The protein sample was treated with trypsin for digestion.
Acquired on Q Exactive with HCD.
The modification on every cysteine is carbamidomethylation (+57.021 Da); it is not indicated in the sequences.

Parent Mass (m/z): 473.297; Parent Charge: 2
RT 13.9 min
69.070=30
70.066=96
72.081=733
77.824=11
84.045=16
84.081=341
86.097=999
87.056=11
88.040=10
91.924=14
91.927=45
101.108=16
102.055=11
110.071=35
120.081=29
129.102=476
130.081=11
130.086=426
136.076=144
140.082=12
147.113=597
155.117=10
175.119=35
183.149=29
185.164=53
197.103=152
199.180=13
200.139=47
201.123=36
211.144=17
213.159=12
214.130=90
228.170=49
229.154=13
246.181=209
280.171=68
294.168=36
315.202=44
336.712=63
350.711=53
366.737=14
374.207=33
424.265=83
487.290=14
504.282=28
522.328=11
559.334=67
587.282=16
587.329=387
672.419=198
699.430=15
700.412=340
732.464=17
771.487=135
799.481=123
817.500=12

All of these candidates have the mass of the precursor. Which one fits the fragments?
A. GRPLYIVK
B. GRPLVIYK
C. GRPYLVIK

The answer is A. Series b and y, matched ions: 12 for A, 7 for B and 7 for C.

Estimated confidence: 0.95
Assigned peaks: Imm-P = 70.066, Imm-V = 72.081, Imm-K-NH3 = 84.081, Imm-L/I = 86.097, Imm-K = 101.108, y1-H2O = 129.102, y1-NH3 = 130.086, Imm-Y = 136.076, y1 = 147.113, internal PL-CO = 183.149, internal IV-CO = 185.164, b2-NH3 = 197.103, internal PL = 211.144, internal IV = 213.159, b2 = 214.130, y2-H2O = 228.170, y2-NH3 = 229.154, y2 = 246.181, b5 2+ = 294.168, b6 2+ = 350.711, y6 2+ = 366.737, internal PLY = 374.207, b4 = 424.265, internal PLYI = 487.290, y4 = 522.328, a5 = 559.334, b5 = 587.329, a6 = 672.419, b6 = 700.412, y6 = 732.464, a7 = 771.487, b7 = 799.481